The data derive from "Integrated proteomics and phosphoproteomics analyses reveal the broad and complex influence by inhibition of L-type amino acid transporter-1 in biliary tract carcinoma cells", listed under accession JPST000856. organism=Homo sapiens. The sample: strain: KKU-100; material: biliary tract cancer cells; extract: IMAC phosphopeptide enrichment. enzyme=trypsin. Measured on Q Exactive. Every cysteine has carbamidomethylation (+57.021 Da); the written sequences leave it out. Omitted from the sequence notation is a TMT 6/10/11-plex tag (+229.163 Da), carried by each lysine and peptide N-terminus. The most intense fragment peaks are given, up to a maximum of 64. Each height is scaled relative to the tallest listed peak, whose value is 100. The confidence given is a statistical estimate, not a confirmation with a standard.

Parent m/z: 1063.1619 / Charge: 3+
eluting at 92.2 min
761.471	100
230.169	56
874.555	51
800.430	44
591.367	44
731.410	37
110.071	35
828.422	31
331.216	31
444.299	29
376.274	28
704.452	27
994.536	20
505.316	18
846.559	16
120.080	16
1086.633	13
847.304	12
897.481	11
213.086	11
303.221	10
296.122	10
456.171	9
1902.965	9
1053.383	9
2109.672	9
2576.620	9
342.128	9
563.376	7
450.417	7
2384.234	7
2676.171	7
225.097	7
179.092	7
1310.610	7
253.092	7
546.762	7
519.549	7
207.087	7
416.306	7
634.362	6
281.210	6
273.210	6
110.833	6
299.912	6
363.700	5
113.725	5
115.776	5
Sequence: TLFLGIPDENFEDHS[Phospho]APPS[Phospho]PEEK, 0.99
Mods: phosphorylation on S15 and phosphorylation on S19; Formula: C131[13C]8H211N29[15N]2O50P2; Theoretical neutral mass: 3186.4605 Da; Precursor error: +1.0 ppm; Explained intensity: 79%; Bonds covered: 12 of 22; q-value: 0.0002; Protein match: Mitogen-activated protein kinase kinase kinase 5 (MAP3K5, Q99683); Residues: 1015-1037; Organism: Homo sapiens
Fragment assignments: 110.071: immonium H; 120.080: immonium F; 213.086: internal-PD; 225.097: internal-DH-28; 230.169: whole tag; 253.092: internal-DH; 303.221: a1; 331.216: b1; 342.128: internal-PDE; 376.274: y1; 416.306: a2; 444.299: b2; 456.171: internal-PDEN; 505.316: y2; 546.762: y7^2; 563.376: a3; 591.367: b3; 634.362: y3; 704.452: b4; 731.410: y4; 761.471: b5; 800.430: y5-98; 846.559: a6; 874.555: b6; 897.481: y6-98; 994.536: y7-98; 1086.633: b8